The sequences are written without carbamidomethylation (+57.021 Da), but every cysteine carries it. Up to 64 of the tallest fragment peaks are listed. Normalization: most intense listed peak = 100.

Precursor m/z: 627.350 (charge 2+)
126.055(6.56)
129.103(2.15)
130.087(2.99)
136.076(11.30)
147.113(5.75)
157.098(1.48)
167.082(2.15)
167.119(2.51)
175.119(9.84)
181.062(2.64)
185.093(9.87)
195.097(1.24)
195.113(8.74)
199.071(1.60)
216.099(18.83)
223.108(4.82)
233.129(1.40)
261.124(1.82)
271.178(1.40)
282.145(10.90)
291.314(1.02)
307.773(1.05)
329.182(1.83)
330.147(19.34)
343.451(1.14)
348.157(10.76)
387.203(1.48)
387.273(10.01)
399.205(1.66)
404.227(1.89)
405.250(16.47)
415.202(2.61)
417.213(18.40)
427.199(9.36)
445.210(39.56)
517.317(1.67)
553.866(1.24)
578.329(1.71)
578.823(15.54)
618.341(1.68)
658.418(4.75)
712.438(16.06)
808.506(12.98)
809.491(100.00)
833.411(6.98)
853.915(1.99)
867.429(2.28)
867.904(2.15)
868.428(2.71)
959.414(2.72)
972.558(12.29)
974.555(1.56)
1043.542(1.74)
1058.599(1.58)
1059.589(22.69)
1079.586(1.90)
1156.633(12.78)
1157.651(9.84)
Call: PPSYPPVQ[+0.9840]VIR
Confidence in the match: 0.99
Formula: C59H92N14O16 | Intensity explained: 77% | Cleavages seen: 7 of 10 | From protein: Transmembrane protein 44 (TMEM44, Q2T9K0) | Observed mass: 1252.685 Da
Peak assignments: 136.08: Imm-Y, 157.10: int PS-28, 167.08: int PS-18, 167.12: a2, 175.12: y1, 185.09: int PS, 195.11: b2, 233.13: int YP-28, 261.12: int YP, 271.18: y2-17, 282.15: b3, 330.15: int PSY-18, 348.16: int PSY, 387.27: y3, 405.25: y7^2, 417.21: a4, 427.20: b4-18, 445.21: b4, 578.82: y10^2, 618.34: parent-18^2, 712.44: y6, 809.49: y7, 867.43: b8, 972.56: y8, 1059.59: y9, 1079.59: b10, 1156.63: y10

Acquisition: Species: Homo sapiens. Fragmentation type: HCD.